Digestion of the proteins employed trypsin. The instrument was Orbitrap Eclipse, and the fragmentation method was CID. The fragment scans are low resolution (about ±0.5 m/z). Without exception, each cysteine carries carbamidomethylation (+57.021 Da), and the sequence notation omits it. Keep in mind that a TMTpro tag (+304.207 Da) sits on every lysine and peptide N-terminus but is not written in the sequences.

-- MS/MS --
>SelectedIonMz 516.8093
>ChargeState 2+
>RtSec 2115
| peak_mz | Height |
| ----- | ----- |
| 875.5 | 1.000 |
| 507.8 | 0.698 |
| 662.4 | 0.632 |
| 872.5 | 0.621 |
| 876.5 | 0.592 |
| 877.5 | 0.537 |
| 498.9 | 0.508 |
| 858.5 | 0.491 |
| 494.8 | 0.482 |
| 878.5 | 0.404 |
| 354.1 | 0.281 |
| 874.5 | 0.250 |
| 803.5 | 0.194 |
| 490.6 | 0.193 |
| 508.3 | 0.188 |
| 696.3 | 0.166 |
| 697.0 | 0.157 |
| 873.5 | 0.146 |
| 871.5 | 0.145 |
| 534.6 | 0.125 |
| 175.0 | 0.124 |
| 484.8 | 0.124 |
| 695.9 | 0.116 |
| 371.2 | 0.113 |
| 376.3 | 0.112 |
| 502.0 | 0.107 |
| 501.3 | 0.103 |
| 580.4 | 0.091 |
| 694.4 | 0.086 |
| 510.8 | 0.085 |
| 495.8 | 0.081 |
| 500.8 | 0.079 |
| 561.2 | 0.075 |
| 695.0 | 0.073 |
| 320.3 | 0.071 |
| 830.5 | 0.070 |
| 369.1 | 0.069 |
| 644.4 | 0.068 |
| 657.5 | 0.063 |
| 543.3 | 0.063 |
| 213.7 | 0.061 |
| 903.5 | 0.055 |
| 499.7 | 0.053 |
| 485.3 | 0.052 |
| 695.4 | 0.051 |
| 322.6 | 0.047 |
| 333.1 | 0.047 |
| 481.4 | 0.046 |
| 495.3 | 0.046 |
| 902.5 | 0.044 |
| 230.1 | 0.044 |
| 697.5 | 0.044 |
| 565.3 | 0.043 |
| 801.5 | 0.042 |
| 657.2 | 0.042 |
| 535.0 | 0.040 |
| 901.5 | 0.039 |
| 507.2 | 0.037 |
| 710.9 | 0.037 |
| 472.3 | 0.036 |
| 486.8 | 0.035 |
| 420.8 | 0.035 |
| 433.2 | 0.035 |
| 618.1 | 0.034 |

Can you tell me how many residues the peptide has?
The peptide is 7 residues long.

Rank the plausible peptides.
ANATPVR [secure]

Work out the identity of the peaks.
y1 (175.0), y3 (371.2), y6 (657.5), b1 (376.3), b3 (561.2), b4 (662.4), b6 (858.5), y3-NH3 (354.1), b4-H2O (644.4), a6 (830.5), p-H2O(2+) (507.8)

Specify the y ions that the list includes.
y1, y3 and y6.

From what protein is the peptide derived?
Glutamate--tRNA ligase (gltX, A0A291QH24), residues 2 to 8.

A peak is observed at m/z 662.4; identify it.
The peak at m/z 662.4 comes from b4, that is, the first 4 residues (ANAT), charge 1+.

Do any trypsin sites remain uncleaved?
No missed cleavages.